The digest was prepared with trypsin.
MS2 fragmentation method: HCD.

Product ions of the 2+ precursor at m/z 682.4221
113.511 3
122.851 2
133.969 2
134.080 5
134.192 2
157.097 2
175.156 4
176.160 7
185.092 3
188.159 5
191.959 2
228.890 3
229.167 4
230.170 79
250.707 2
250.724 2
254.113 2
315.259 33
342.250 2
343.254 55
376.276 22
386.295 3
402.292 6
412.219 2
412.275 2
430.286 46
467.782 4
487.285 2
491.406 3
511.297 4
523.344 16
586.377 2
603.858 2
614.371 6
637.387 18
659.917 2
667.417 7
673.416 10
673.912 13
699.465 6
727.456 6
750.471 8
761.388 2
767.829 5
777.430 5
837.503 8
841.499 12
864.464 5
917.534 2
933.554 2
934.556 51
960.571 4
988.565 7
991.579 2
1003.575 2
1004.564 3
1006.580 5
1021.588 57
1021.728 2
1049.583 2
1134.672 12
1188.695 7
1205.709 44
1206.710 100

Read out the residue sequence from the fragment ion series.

With m/z 682.4221 and charge 2+, the precursor has a neutral mass of 1362.830 Da.

y ions read from the C-terminal end; the starting point is water plus a proton (19.018):
y1 376.276: +357.258 = K(+229.16)
y2 523.344: +147.068 = F
y3 637.387: +114.043 = N
y4 750.471: +113.084 = L/I
y5 837.503: +87.032 = S
y6 934.556: +97.053 = P
y7 1021.588: +87.032 = S
Delta (MH+ - last y): 342.25 = L/I with the terminal +229.16

Reading from the N-terminal end, the b series starts at a proton (1.007):
b1 343.254: +342.247 = L/I with the terminal +229.16
b2 430.286: +87.032 = S
b4 614.371: +184.085 = perhaps P + S (order unknown)
b5 727.456: +113.085 = L/I
b6 841.499: +114.043 = N
b7 988.565: +147.066 = F
Delta mass, final b ion to full peptide (MH+ minus water): 357.26 = K(+229.16)

Result: (tmt)-ISPSLNFK(tmt), 1362.828 Da (calculated). The steps do not tell L from I, so the letters chosen there are not shown by the ladders.

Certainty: near certain, 99%
Labelled peaks: 157.097 -> internal SP-CO, 185.092 -> internal SP, 230.170 -> intact tag, 315.259 -> a_1, 343.254 -> b_1, 376.276 -> y_1, 402.292 -> a_2, 412.219 -> internal PSLN, 412.275 -> b_2-H2O, 430.286 -> b_2, 467.782 -> y_6++, 511.297 -> y_7++, 523.344 -> y_2, 586.377 -> a_4, 614.371 -> b_4, 637.387 -> y_3, 673.416 -> p-H2O++, 673.912 -> p-NH3++, 699.465 -> a_5, 727.456 -> b_5, 750.471 -> y_4, 837.503 -> y_5, 841.499 -> b_6, 917.534 -> y_6-NH3, 934.556 -> y_6, 960.571 -> a_7, 988.565 -> b_7, 1003.575 -> y_7-H2O, 1004.564 -> y_7-NH3, 1021.588 -> y_7